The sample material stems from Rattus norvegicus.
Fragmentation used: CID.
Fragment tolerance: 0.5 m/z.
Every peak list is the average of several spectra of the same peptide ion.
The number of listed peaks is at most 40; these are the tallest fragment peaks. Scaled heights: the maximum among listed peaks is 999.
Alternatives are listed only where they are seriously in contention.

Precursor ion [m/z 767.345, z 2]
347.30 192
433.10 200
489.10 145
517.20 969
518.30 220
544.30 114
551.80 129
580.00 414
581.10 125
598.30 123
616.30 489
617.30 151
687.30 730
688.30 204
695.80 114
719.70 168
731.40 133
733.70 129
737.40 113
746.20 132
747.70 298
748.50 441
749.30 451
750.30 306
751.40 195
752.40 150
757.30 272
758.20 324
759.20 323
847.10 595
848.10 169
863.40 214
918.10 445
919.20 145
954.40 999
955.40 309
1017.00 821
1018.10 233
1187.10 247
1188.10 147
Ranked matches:
1. C[Pyro-carbamidomethyl]EC[Carbamidomethyl]FPGLAVGLDGR 99%
Mods: cyclised carbamidomethylation on C1 and carbamidomethylation on C3 | Monoisotopic mass: 1532.6752 Da | Order not fixed by the main ion series: E2-C3, P5-L7, G10-R14
Annotation:
433.10  b3
517.20  y5
518.30  y5 13C
580.00  b4
581.10  b4 13C
598.30  y6-H2O
616.30  y6
617.30  y6 13C
687.30  y7
688.30  y7 13C
695.80  y13++
758.20  precursor-H2O++
847.10  b7
848.10  b7 13C
918.10  b8
919.20  b8 13C
954.40  y10
955.40  y10 13C